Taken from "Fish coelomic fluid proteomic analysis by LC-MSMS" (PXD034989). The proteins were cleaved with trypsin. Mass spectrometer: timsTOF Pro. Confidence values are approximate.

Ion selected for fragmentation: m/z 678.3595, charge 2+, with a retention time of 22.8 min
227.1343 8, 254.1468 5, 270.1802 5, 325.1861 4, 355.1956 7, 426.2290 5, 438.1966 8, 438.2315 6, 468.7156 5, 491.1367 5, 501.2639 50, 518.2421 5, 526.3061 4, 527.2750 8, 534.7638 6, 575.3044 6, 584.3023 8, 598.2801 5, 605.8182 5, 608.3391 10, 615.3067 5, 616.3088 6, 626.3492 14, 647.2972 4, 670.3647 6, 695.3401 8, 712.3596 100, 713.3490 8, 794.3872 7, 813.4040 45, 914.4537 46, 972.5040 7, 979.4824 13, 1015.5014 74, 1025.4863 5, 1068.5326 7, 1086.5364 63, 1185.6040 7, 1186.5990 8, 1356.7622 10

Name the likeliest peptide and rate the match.
VAVATTTPNPEQK
Chance of being right: 0.99

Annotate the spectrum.
501.2639 -> y4 | 615.3067 -> y5 | 712.3596 -> y6 | 813.4040 -> y7 | 914.4537 -> y8 | 1015.5014 -> y9 | 1086.5364 -> y10 | 1185.6040 -> y11 | 270.1802 -> b3 | 598.2801 -> y5-NH3 | 1068.5326 -> y10-H2O | 534.7638 -> y10-H2O²⁺ | 584.3023 -> y11-H2O²⁺ | 626.3492 -> b7-H2O | 438.1966 -> int PNPE | 1186.5990 -> y11 M+1

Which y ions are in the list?
y4, y5, y6, y7, y8, y9, y10 and y11.

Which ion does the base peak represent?
At m/z 712.3596: y6, corresponding to the last 6 residues (PNPEQK), charge 1+.

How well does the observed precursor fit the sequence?
Using the theoretical m/z of 678.3619, one obtains an error of -3.5 ppm.